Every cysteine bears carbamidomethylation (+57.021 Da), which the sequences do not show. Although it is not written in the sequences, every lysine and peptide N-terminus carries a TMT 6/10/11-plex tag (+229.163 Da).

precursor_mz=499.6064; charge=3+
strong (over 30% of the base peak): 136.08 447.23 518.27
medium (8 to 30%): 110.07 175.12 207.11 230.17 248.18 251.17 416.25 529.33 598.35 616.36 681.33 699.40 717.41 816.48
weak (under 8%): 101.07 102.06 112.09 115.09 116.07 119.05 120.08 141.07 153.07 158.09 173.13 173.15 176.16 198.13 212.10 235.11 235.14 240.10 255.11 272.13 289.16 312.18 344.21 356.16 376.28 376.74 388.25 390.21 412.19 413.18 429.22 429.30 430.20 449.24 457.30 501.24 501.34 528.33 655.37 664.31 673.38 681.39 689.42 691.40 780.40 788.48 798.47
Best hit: WLSTVYAGTNR
Assignment confidence: high
Theoretical neutral mass: 1495.7986 Da | Mass error: -0.8 ppm | Matched intensity: 76% | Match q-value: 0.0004 | Protein match: Probable carboxypeptidase X1 (Cpxm1, Q9Z100) | Species: Mus musculus | Residues the ladder does not order: none
Labelled peaks:
112.09 Imm-R-NH3
136.08 Imm-Y
158.09 y(1)-NH3
175.12 y(1)
207.11 int YA-CO
230.17 cleaved tag
235.11 int YA
272.13 y(2)-NH3
289.16 y(2)
388.25 a(1)
390.21 y(3)
416.25 b(1)
429.22 y(4)-H2O
430.20 y(4)-NH3
447.23 y(4)
501.24 y(5)-NH3
501.34 a(2)
518.27 y(5)
529.33 b(2)
598.35 b(3)-H2O
616.36 b(3)
664.31 y(6)-NH3
681.33 y(6)
689.42 a(4)
699.40 b(4)-H2O
717.41 b(4)
780.40 y(7)
788.48 a(5)
798.47 b(5)-H2O
816.48 b(5)

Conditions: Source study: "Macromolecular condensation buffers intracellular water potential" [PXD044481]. The sample was taken from Mus musculus. Sample details: material: primary lung fibroblasts; tmt channels: control, hypoosmotic, hyperosmotic, low temperature, high temperature (duplicates) mixed in one run. Protease: trypsin. Instrument: Q Exactive; fragmentation: HCD.